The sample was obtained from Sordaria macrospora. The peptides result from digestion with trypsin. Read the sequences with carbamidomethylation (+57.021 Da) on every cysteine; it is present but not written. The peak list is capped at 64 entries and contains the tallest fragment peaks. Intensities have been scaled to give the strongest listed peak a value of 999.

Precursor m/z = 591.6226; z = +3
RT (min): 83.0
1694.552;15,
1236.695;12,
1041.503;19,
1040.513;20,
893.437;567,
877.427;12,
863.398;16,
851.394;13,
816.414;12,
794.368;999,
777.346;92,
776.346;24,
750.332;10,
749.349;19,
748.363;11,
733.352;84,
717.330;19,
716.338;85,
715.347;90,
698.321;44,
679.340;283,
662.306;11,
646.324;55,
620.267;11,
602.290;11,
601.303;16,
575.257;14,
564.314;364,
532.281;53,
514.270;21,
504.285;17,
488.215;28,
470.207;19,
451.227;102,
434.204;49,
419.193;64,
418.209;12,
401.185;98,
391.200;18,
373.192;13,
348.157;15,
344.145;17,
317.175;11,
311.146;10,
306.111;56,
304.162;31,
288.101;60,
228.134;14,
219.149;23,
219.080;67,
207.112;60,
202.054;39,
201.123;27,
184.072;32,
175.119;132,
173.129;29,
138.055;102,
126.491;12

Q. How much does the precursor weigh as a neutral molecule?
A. M = (m/z − 1.00728) × 3 = 1771.846 Da.

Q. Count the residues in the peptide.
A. Residues: 15.

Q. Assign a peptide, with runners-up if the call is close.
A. AM[Oxidation]SILNSFVN[Deamidated]DIFER 0.99

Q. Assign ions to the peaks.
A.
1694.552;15 ?,
1236.695;12 ?,
1041.503;19 ?,
1040.513;20 y8,
893.437;567 y7,
877.427;12 ?,
863.398;16 b8-NH3,
851.394;13 ?,
816.414;12 ?,
794.368;999 y6,
777.346;92 y6-NH3,
776.346;24 ?,
750.332;10 ?,
749.349;19 ?,
748.363;11 ?,
733.352;84 b7,
717.330;19 ?,
716.338;85 b7-NH3,
715.347;90 b7-H2O,
698.321;44 ?,
679.340;283 y5,
662.306;11 y5-NH3,
646.324;55 b6,
620.267;11 ?,
602.290;11 ?,
601.303;16 ?,
575.257;14 ?,
564.314;364 y4,
532.281;53 b5,
514.270;21 b5-H2O,
504.285;17 a5,
488.215;28 ?,
470.207;19 ?,
451.227;102 y3,
434.204;49 y3-NH3,
419.193;64 b4,
418.209;12 ?,
401.185;98 b4-H2O,
391.200;18 a4,
373.192;13 ?,
348.157;15 int M[Oxidation]SI,
344.145;17 int N[Deamidated]DI,
317.175;11 ?,
311.146;10 ?,
306.111;56 b3,
304.162;31 y2,
288.101;60 b3-H2O,
228.134;14 int LN,
219.149;23 ?,
219.080;67 b2,
207.112;60 ?,
202.054;39 ?,
201.123;27 int SI,
184.072;32 ?,
175.119;132 y1,
173.129;29 int SI-CO,
138.055;102 ?,
126.491;12 ?